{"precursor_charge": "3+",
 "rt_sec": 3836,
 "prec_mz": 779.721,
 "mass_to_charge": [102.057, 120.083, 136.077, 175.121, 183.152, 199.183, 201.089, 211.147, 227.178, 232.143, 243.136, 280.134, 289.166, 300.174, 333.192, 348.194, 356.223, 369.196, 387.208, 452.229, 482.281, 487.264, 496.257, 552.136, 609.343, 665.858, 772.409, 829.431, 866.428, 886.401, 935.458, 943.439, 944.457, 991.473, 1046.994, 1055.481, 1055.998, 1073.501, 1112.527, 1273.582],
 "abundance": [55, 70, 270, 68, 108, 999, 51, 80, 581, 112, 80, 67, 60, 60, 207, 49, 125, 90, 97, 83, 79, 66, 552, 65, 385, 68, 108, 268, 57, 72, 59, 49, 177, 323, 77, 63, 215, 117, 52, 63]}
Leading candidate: IIEPLFESIAEEDGYLYTGR and a sodium ion in place of a proton (+21.982 Da), position not fixed by the fragments, probability 90%
Measured neutral mass: 2336.141 Da
What each peak is: 102.057 [imm(E)], 120.083 [imm(F)], 136.077 [imm(Y)], 175.121 [y1], 183.152 [internal-PL-CO], 199.183 [a2], 201.089 [internal-AE], 211.147 [internal-PL], 227.178 [b2], 232.143 [y2], 243.136 [internal-IE], 333.192 [y3], 356.223 [b3], 487.264 [internal-EPLF], 496.257 [y4], 609.343 [y5], 772.409 [y6], 829.431 [y7], 886.401 [y15^2], 944.457 [y8], 991.473 [y17^2], 1046.994 [y18-H2O^2], 1055.998 [y18^2], 1073.501 [y9], 1273.582 [y11]

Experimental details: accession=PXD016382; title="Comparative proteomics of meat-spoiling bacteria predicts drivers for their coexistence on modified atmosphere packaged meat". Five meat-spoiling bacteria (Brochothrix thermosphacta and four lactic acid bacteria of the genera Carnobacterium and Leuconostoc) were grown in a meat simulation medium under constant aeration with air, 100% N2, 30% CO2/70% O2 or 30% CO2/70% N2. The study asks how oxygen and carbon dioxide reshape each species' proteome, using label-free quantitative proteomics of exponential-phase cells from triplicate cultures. Sample details: material: bacterial cells; medium: meat simulation medium; time: exponential growth phase. Protease for the digest: trypsin. Spectra were recorded on Q Exactive HF-X using HCD fragmentation.